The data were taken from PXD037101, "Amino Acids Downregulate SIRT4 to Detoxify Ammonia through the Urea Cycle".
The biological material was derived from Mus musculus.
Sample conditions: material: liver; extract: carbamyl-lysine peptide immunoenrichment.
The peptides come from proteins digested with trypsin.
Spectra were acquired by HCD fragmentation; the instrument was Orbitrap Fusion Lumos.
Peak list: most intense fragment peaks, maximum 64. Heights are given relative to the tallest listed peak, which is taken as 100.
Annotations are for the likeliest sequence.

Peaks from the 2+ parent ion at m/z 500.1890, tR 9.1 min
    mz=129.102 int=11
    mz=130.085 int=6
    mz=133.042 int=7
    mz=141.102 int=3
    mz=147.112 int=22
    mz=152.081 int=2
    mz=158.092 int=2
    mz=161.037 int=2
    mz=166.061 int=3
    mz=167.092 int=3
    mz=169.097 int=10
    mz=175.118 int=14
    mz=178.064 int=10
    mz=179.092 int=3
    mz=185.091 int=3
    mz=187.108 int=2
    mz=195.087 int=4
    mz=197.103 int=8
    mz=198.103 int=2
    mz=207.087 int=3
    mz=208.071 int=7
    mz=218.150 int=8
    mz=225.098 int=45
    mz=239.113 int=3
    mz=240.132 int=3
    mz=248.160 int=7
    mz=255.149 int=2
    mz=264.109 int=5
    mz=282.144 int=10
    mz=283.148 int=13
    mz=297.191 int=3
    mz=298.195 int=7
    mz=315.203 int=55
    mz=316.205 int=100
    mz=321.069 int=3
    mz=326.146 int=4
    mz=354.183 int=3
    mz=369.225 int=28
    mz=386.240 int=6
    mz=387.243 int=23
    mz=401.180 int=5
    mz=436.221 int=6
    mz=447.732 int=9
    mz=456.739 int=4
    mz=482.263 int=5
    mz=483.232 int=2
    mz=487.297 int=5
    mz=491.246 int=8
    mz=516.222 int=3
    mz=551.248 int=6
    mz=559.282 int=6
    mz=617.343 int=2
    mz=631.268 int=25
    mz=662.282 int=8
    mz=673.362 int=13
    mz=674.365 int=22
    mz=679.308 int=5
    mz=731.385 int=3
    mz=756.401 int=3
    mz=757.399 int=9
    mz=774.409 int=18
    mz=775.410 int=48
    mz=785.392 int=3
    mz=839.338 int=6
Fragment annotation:
147.11,y_1
129.10,y_1-H2O
662.28,y_6-NH3
133.04,a_1
248.16,y_2
551.25,y_5
436.22,y_4
130.09,y_1-NH3
839.34,y_7
679.31,y_6
321.07,b_2
Suggested sequence: C(cam)C(cam)QDGMTK
How sure: good, 90%
Elemental formula: C36H62N12O15S3; Precursor mass error: +1.5 ppm; Share of listed intensity explained: 13%; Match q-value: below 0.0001; Residues the ladder does not order: G5-M6